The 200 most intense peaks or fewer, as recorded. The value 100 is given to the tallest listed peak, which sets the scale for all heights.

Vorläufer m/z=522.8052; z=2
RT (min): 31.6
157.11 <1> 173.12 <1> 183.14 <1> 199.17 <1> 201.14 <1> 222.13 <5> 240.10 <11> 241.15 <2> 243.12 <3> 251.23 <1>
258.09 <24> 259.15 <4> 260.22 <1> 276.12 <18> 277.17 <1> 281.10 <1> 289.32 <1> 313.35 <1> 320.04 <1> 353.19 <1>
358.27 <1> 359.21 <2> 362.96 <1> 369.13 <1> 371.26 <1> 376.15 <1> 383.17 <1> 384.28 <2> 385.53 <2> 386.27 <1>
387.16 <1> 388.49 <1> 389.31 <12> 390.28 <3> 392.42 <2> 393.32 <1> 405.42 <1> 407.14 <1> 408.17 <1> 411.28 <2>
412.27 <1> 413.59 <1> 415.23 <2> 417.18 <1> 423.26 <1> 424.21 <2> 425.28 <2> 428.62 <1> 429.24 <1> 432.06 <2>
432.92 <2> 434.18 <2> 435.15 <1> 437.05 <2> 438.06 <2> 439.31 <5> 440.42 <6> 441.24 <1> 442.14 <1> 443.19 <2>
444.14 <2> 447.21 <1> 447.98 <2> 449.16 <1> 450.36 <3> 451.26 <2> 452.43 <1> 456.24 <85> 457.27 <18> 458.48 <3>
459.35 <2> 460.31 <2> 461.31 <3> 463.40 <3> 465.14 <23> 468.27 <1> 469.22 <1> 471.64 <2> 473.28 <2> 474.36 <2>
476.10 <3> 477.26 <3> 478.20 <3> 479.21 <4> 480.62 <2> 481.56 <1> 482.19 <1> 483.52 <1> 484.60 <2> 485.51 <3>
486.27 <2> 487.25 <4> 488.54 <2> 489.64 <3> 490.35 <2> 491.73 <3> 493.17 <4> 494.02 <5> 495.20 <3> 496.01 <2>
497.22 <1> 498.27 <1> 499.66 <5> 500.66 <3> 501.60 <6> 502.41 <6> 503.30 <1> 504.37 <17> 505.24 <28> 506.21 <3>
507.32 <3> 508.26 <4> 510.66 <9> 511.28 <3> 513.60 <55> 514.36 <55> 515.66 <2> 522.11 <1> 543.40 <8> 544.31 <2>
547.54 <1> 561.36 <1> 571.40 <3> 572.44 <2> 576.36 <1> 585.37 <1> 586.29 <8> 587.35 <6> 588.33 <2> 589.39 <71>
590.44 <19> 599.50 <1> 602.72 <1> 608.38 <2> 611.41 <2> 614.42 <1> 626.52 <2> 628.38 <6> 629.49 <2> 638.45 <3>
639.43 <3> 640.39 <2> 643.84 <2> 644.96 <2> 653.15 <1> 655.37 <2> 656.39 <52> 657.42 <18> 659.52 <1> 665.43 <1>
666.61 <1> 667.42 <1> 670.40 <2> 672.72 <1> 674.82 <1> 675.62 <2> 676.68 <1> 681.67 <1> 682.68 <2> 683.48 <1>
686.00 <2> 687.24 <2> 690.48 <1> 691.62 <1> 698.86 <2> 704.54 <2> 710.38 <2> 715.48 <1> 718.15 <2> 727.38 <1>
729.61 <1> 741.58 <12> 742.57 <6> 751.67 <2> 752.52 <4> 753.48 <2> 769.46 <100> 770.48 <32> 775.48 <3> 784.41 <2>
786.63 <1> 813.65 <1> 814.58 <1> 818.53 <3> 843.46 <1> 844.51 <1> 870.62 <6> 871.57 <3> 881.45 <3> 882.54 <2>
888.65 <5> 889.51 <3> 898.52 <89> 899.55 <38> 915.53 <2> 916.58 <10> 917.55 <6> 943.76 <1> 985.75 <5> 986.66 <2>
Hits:
1. RLADSLLEK (confidence 0.99)
Modified residues: none
Matched intensity: 58%
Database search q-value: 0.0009
Neutral mass: 1043.596 Da
Order not shown by the fragments: R1-L2, A3-D4
Labelled peaks: 769.46 -> b7 | 898.52 -> b8 | 456.24 -> b4 | 589.39 -> y5 | 513.60 -> parent-H2O^2 | 656.39 -> b6 | 899.55 -> b8 M+1 | 770.48 -> b7 M+1 | 258.09 -> y2-H2O | 590.44 -> y5 M+1 | 657.42 -> b6 M+1 | 457.27 -> b4 M+1 | 276.12 -> y2 | 741.58 -> a7 | 389.31 -> y3 | 543.40 -> b5 | 502.41 -> y4 | 439.31 -> b4-NH3 | 752.52 -> b7-NH3 | 638.45 -> b6-H2O | 390.28 -> y3 M+1 | 775.48 -> y7 | 881.45 -> b8-NH3 | 571.40 -> y5-H2O | 882.54 -> b8-NH3 M+1 | 544.31 -> b5 M+1 | 753.48 -> b7-NH3 M+1 | 503.30 -> y4 M+1

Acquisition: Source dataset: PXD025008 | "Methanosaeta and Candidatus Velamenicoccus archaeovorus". Sample details: run type: fraction series; organism: Methanosaeta and Candidatus Velamenicoccus archaeovorus (enrichment culture); material: cells; medium: methanogenic medium with limonene as carbon source; fraction: gel slice 02. Proteolysis: trypsin. Which instrument and fragmentation? LTQ Orbitrap Velos and CID. Fragment m/z values are accurate only to about 0.5.